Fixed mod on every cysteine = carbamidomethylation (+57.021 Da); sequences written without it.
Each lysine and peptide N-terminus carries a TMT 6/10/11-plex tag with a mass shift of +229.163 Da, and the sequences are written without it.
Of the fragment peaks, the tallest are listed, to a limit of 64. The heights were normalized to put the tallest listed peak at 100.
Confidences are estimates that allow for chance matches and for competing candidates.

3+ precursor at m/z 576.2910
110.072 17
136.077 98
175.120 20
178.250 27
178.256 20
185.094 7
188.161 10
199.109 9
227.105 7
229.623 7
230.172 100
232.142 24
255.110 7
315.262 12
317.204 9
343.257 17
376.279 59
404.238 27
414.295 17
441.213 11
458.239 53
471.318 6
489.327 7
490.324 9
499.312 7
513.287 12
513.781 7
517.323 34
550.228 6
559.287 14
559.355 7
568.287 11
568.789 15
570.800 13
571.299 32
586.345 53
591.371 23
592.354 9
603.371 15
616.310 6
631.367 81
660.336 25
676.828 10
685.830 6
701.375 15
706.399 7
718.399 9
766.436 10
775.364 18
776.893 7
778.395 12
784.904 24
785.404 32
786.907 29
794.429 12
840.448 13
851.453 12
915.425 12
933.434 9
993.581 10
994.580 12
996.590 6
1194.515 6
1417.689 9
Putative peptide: SSLNYGTDTTPEGR 99%
PTMs: only the fixed ones | Calculated monoisotopic mass: 1725.8372 Da | Share of listed intensity explained: 49%
Assignments: 136.077 (imm. Y) | 175.120 (y1) | 229.623 (y4++) | 230.172 (whole tag) | 232.142 (y2) | 317.204 (b1) | 404.238 (b2) | 441.213 (y4-NH3) | 458.239 (y4) | 489.327 (a3) | 499.312 (b3-H2O) | 517.323 (b3) | 559.287 (y5) | 603.371 (a4) | 631.367 (b4) | 660.336 (y6) | 766.436 (a5) | 775.364 (y7) | 794.429 (b5) | 851.453 (b6) | 915.425 (y9-H2O) | 933.434 (y9)

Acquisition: The material is from Desulfitobacterium hafniense DCB-2. Sample details: strain: DCB-2; material: cells; extract: OFF-Gel peptide fraction; fraction: 02. Digest: trypsin. MS2 spectra: HCD, acquired on Orbitrap Fusion Lumos.